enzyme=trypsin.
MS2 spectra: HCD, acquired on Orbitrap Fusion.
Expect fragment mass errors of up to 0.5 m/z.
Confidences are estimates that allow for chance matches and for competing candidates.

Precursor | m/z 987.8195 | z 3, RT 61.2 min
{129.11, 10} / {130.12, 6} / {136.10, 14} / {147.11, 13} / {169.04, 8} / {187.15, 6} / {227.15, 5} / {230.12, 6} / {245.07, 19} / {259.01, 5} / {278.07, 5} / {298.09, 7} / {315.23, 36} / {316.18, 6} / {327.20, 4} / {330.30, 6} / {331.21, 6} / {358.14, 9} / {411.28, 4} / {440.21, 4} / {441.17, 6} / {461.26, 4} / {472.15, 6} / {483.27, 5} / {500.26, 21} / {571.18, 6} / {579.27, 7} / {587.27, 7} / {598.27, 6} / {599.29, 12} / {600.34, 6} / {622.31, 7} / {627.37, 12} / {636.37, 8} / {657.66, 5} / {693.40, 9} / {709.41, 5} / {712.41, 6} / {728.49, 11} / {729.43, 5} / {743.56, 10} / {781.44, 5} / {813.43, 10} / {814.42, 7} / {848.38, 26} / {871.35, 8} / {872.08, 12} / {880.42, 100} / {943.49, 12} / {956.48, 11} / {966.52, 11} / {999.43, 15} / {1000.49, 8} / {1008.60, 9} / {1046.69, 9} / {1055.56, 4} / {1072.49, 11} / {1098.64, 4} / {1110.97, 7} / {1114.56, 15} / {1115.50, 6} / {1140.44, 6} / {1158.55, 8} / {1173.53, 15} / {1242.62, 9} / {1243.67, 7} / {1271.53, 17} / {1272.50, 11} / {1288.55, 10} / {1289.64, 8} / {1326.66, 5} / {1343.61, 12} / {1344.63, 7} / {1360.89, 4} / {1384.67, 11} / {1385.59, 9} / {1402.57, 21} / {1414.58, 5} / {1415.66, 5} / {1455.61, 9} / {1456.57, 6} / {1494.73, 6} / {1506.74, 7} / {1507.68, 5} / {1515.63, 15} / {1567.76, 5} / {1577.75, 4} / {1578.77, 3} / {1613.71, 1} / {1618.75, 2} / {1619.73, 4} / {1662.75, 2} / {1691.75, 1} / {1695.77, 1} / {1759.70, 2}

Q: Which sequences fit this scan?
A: {"ENAEGDRTTPSIIAYTQDGETLVGQPAK": 0.99}

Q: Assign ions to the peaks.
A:
  129.11 y1-18
  136.10 immonium Y
  147.11 y1
  315.23 y3
  500.26 y5
  598.27 b6-18
  599.29 y6
  600.34 y6 isotope
  636.37 b12^2+
  712.41 y7
  728.49 b14^2+
  813.43 y8
  814.42 y8 isotope
  956.48 b9-18
  999.43 y10
  1000.49 y10 isotope
  1114.56 y11
  1115.50 y11 isotope
  1140.44 b11-18
  1158.55 b11
  1242.62 y12
  1243.67 y12 isotope
  1271.53 b12
  1272.50 b12 isotope
  1326.66 y13-17
  1343.61 y13
  1344.63 y13 isotope
  1384.67 b13
  1385.59 b13 isotope
  1455.61 b14
  1456.57 b14 isotope
  1506.74 y14
  1507.68 y14 isotope
  1577.75 y15
  1578.77 y15 isotope
  1618.75 b15

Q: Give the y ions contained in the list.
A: y1, y3, y5, y6, y7, y8, y10, y11, y12, y13, y14 and y15.

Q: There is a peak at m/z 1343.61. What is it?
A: The annotation at m/z 1343.61 is y13, which stands for the last 13 residues (TQDGETLVGQPAK), charge 1+.

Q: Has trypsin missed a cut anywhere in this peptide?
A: 1; cleavage was missed after R7.